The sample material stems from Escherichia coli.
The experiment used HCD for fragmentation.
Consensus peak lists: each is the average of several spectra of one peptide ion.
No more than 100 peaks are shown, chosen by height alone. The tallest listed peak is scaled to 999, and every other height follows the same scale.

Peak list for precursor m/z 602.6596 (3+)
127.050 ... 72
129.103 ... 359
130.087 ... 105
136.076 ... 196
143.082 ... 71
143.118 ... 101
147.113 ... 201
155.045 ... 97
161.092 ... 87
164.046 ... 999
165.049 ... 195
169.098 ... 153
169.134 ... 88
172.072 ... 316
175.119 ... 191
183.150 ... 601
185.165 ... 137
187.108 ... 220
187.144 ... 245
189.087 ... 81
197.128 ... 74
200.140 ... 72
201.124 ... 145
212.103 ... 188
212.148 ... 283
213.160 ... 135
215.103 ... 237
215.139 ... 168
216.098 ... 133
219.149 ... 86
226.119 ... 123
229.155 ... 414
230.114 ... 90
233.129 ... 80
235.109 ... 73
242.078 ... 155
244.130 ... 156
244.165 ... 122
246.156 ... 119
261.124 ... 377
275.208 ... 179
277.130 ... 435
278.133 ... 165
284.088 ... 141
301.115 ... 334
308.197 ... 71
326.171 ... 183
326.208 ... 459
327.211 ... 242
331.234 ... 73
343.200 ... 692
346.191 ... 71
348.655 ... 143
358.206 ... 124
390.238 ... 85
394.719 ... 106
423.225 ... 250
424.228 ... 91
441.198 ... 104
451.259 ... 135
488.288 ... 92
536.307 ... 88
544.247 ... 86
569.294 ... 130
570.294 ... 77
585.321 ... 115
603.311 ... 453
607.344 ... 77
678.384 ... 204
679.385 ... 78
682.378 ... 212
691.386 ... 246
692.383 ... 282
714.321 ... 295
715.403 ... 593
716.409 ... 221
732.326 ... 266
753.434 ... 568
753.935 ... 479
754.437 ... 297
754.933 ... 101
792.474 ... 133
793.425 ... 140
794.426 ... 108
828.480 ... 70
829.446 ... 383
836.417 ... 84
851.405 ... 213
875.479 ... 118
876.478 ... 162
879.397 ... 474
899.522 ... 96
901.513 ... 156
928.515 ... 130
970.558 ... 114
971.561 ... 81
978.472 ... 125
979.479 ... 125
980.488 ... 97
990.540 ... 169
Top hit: NGEPPLDIAAIPLDDKK
ID confidence: firm, 99%
Elemental formula: C80H132N20O27 | Calculated monoisotopic mass: 1804.9571 Da | Bond coverage: 9 of 16 | Protein: DNA polymerase III subunit alpha (dnaE, P10443) | Residues whose order the peaks leave open: N1-G2, P4-I8, P12-D14
What each peak is: [(129.103, "y1-H2O"), (130.087, "y1-NH3"), (147.113, "y1"), (155.045, "b2-NH3"), (172.072, "b2"), (187.108, "y3-NH3 2+"), (244.130, "y4-H2O 2+"), (275.208, "y2"), (284.088, "b3-NH3"), (301.115, "b3"), (308.197, "int(PPL)"), (326.171, "int(PLD)"), (358.206, "y6 2+"), (390.238, "y3"), (423.225, "int(PPLD)"), (424.228, "int(PPLD) 13C"), (441.198, "int(PLDD)"), (536.307, "int(PPLDI)"), (569.294, "int(PLDDK)"), (570.294, "int(PLDDK) 13C"), (607.344, "int(PPLDIA)"), (715.403, "y6"), (716.409, "y6 13C"), (753.434, "y14 2+"), (753.935, "y14 2+ 13C"), (754.437, "y14 2+ 13C2"), (754.933, "y14 2+ 13C3"), (828.480, "y7"), (836.417, "b8"), (899.522, "y8"), (970.558, "y9"), (971.561, "y9 13C")]